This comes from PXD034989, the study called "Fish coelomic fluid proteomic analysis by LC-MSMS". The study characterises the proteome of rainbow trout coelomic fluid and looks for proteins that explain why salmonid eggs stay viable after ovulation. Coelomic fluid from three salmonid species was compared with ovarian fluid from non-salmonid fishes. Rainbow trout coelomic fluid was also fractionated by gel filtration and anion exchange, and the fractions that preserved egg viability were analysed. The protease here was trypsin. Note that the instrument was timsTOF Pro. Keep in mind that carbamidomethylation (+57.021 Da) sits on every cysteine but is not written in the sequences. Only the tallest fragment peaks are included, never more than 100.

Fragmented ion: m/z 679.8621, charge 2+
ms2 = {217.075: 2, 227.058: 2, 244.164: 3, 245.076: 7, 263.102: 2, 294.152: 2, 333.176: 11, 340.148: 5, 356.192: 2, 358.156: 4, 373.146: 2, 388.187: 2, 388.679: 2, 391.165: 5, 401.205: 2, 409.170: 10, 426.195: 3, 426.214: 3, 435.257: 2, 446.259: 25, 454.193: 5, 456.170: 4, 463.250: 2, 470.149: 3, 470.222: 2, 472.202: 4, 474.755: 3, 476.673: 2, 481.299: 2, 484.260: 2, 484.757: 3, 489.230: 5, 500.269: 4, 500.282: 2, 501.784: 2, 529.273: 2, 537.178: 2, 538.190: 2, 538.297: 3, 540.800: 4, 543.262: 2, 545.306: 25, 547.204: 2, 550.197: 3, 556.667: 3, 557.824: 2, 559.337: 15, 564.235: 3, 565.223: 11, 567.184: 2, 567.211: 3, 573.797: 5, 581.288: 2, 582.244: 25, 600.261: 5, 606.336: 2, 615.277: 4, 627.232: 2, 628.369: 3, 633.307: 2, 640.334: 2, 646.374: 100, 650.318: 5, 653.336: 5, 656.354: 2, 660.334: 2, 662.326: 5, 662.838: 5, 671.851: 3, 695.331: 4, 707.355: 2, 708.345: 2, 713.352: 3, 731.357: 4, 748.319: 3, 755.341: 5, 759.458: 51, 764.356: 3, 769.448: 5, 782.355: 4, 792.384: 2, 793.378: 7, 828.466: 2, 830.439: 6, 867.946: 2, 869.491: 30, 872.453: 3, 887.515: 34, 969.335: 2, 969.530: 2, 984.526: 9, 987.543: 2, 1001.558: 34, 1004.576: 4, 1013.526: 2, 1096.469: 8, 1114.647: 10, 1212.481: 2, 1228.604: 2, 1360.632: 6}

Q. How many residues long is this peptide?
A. It contains 12 residues.

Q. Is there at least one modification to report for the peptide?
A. No modifications to list.

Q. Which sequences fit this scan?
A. EDLNQISLLGEK (prob. 99%)

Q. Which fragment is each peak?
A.
mz,ion
245.076,b2
333.176,y3
340.148,b3-H2O
356.192,LNQ internal
358.156,b3
435.257,y8-H2O^2
446.259,y4
454.193,b4-H2O
472.202,b4
557.824,y10^2
559.337,y5
582.244,b5-H2O
600.261,b5
606.336,y11-H2O^2
628.369,y6-H2O
646.374,y6
695.331,b6-H2O
759.458,y7
887.515,y8
984.526,y9-NH3
1001.558,y9
1114.647,y10